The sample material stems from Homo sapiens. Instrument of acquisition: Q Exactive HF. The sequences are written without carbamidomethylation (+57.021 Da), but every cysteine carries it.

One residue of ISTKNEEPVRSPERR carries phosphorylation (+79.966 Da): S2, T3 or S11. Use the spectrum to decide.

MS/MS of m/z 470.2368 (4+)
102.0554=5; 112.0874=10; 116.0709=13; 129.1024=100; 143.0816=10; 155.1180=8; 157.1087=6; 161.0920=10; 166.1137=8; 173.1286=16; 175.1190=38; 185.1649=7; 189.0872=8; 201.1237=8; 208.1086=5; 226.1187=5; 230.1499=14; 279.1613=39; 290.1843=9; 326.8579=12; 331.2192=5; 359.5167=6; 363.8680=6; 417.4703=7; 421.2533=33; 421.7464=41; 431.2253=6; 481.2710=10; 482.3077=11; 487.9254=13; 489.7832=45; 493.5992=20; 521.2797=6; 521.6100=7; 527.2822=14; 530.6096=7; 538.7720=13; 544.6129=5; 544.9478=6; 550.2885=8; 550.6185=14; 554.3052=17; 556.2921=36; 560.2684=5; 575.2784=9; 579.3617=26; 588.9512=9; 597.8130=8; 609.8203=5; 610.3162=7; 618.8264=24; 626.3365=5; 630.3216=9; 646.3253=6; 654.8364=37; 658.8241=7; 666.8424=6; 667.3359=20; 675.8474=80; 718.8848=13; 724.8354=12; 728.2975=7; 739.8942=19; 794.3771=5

On the basis of y8³⁺ at 359.5167, y8²⁺ at 538.7720 and y11²⁺ at 724.8354, the site that fits is S11, not T3. The site that agrees with b2 at 201.1237, y8²⁺ at 538.7720 and y11²⁺ at 724.8354 is S11 and not S2. The site is S11, and the peptide is written ISTKNEEPVRS[+79.9663]PERR.

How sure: confident
Fragment assignments: immonium E = 102.0554, immonium R-NH3 = 112.0874, y1-H2O = 157.1087, y2²⁺ = 166.1137, a2 = 173.1286, y1 = 175.1190, b2 = 201.1237, y4²⁺ = 279.1613, y2 = 331.2192, y8³⁺ = 359.5167, internal STKN = 431.2253, y8-H3PO4²⁺ = 489.7832, b5-NH3 = 527.2822, y8²⁺ = 538.7720, y9-H3PO4²⁺ = 554.3052, y14³⁺ = 588.9512, y10-H3PO4²⁺ = 618.8264, y5-H3PO4 = 626.3365, y11-H3PO4²⁺ = 675.8474, y11²⁺ = 724.8354, y12-H3PO4²⁺ = 739.8942